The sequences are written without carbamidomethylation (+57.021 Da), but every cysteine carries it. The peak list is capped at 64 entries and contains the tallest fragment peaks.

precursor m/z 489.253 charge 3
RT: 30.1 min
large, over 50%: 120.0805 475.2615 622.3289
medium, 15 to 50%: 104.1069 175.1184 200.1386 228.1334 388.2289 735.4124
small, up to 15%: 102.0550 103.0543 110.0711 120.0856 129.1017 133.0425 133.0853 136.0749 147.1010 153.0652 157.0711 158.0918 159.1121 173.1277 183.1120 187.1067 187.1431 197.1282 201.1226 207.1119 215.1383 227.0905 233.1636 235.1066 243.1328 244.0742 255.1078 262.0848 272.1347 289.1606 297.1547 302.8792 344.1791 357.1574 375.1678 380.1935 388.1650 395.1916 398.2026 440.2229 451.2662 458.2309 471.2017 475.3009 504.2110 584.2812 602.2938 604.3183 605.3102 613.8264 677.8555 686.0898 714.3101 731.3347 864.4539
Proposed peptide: NLCTLELFSVNR (99%)
Mods: only the fixed ones; Intensity explained: 77%; Bond coverage: 9 of 11; Protein: Titin (Ttn, A2ASS6); Residues: 21138-21149; Organism: Mus musculus; Order not shown by the fragments: N1-L2, T4-L5
Explained peaks:
* 102.0550 = immonium E
* 120.0805 = immonium F
* 133.0425 = immonium C(cam)
* 158.0918 = y1-NH3
* 159.1121 = internal SV-CO
* 175.1184 = y1
* 187.1067 = internal SV
* 187.1431 = internal TL-CO
* 197.1282 = internal TL-H2O
* 200.1386 = a2
* 207.1119 = internal FS-CO
* 215.1383 = internal TL
* 228.1334 = b2
* 235.1066 = internal FS
* 243.1328 = internal LE
* 244.0742 = internal CT-H2O
* 262.0848 = internal CT
* 272.1347 = y2-NH3
* 289.1606 = y2
* 344.1791 = internal TLE
* 357.1574 = internal LCT-H2O
* 375.1678 = internal LCT
* 388.1650 = b3
* 388.2289 = y3
* 458.2309 = y4-NH3
* 471.2017 = b4-H2O
* 475.2615 = y4
* 504.2110 = internal CTLE
* 584.2812 = b5-H2O
* 602.2938 = b5
* 604.3183 = y5-H2O
* 622.3289 = y5
* 714.3101 = b6-NH3
* 731.3347 = b6
* 735.4124 = y6
* 864.4539 = y7

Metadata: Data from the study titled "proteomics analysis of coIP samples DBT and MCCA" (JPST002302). This one is from Mus musculus. Sample conditions: genotype: wild type; treatment: anti-MCCA antibody pull-down. Peptides were produced with trypsin as the protease. Data were collected with HCD fragmentation on Q Exactive.